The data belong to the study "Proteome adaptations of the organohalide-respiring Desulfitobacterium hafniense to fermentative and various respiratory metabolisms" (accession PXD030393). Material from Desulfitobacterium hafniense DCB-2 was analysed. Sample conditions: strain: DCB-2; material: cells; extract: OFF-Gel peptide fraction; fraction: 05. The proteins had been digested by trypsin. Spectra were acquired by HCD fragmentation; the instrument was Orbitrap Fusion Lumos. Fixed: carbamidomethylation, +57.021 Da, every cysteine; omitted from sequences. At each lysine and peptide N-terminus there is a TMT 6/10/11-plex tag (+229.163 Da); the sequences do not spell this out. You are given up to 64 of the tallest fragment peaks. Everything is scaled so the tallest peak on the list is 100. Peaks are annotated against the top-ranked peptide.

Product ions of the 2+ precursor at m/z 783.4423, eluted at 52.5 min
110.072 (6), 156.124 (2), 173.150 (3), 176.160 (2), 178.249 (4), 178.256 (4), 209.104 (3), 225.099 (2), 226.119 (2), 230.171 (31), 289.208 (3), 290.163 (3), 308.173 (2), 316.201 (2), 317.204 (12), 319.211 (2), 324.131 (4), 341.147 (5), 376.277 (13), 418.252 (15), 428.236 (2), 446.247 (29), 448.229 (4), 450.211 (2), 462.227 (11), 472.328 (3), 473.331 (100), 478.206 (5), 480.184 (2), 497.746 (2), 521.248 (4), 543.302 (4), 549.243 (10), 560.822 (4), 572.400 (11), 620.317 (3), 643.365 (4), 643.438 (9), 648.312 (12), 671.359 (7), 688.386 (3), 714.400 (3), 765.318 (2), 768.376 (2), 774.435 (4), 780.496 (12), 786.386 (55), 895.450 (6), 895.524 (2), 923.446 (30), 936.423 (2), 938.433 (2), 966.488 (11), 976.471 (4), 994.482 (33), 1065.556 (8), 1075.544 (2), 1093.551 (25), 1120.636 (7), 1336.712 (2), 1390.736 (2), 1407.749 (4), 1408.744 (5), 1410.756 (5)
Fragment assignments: y1 +K (376.277), y2 +P (473.331), y3 +V (572.400), y4 +A (643.438), y5 +H (780.496), y6 +D (895.524), y8 +PQ (1120.636), y8(2+) (560.822), b1 +S (317.204), b2 +E (446.247), b3 +P (543.302), b4 +Q (671.359), b5 +D (786.386), b6 +H (923.446), b6(2+) (462.227), b7 +A (994.482), b7(2+) (497.746), b8 +V (1093.551), b2-18 (428.236), b5-18 (768.376), b7-18 (976.471), b8-18 (1075.544), a1 (289.208), a2 (418.252), a4 (643.365), a6 (895.450), a7 (966.488), a8 (1065.556), parent-18(2+) (774.435), HA internal (209.104), PQ internal (226.119), HAV internal (308.173), DHA internal (324.131), PQD internal (341.147), PQDH internal (478.206), PQDHA internal (549.243), PQDHAV internal (648.312), immonium H (110.072), cleaved tag (230.171)
Putative IDs:
1) SEPQDHAVPK (0.99)
PTMs: only the fixed ones
Theoretical neutral mass: 1564.8615 Da
Error: +5.5 ppm
Intensity explained: 88%
Bond coverage: 9 of 9
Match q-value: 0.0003
Protein: Lipopolysaccharide assembly protein A domain-containing protein (Dhaf_4434, B8FVN7)
Species: Desulfitobacterium hafniense
Observed mass: 1564.870 Da
Residues the ladder does not order: none